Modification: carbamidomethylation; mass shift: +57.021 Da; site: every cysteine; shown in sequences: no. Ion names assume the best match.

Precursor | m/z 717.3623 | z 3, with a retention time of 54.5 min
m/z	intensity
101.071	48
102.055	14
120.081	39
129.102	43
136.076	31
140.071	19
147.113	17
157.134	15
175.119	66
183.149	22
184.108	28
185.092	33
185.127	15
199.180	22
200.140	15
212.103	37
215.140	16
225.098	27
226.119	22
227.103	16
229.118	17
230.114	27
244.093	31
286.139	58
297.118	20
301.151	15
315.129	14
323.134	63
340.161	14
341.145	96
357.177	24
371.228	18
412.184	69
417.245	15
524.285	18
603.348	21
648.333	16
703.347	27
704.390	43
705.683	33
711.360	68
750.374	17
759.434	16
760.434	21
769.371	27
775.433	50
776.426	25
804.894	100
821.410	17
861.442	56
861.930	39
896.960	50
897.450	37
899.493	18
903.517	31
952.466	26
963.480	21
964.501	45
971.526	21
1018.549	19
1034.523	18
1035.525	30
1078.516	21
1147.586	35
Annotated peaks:
175.119: y1 +R
417.245: y3 +LE
603.348: y5 +SV
704.390: y6 +T
775.433: y7 +A
903.517: y8 +K
1018.549: y9 +D
1147.586: y10 +E
769.371: y13(2+) +DQF
804.894: y14(2+) +A
861.442: y15(2+) +L
896.960: y16(2+) +A
230.114: b2 +QT
703.347: y12-NH3(2+)
952.466: y17-NH3(2+)
212.103: b2-H2O
340.161: b3-H2O
341.145: b3-NH3
412.184: b4-NH3
524.285: b5-H2O
101.071: a1
711.360: prec-H2O(3+)
157.134: internal-AL-CO
185.127: internal-AL
200.140: internal-KA
244.093: internal-DQ
301.151: internal-TQA
315.129: internal-ADQ
102.055: immonium E
120.081: immonium F
Candidates:
1. QTQALADQFEDKATSVLER, 0.99
Modifications: none
Formula: C91H148N26O34
Monoisotopic mass: 2149.0651 Da
Mass error: -0.0 ppm
Backbone bonds with an ion: 13 of 18
Organism: Mus musculus
Observed mass: 2149.065 Da
Order not fixed by the main ion series: Q1-T2, D7-F9, S15-V16, L17-E18

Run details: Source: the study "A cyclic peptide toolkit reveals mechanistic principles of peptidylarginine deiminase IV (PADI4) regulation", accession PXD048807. Sample species: Mus musculus. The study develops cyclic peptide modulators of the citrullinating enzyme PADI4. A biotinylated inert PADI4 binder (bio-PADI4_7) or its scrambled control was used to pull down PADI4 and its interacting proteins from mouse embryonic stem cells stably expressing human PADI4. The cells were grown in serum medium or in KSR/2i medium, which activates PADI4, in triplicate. The proteins underwent trypsin digestion. Instrument = Q Exactive; fragmentation = HCD.